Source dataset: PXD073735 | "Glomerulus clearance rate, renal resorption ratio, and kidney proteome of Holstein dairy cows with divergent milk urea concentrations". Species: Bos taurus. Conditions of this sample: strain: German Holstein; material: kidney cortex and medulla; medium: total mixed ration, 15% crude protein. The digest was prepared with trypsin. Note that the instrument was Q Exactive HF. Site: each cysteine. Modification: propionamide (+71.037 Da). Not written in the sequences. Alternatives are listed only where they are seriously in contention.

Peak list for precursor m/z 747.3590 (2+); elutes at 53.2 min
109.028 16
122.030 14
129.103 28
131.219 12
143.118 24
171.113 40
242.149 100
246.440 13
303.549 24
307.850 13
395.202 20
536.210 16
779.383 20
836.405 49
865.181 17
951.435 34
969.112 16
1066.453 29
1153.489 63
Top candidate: GLAVSDN[+0.9840]GPCLGYR
Reliability: firm, 99%
Modifications: deamidation on N7
Chemical formula: C63H100N18O22S
Calculated monoisotopic mass: 1492.6980 Da
Explained intensity: 69%
Backbone bonds with an ion: 8 of 13
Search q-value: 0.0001
From protein: Long-chain-fatty-acid--CoA ligase (ACSL5, A0AAA9U1A1)
Residues: 117-130
Taxon: Bos taurus
Peak labels: 143.118 a(2); 171.113 b(2); 242.149 b(3); 395.202 y(3); 779.383 y(6); 836.405 y(7); 951.435 y(8); 1066.453 y(9); 1153.489 y(10)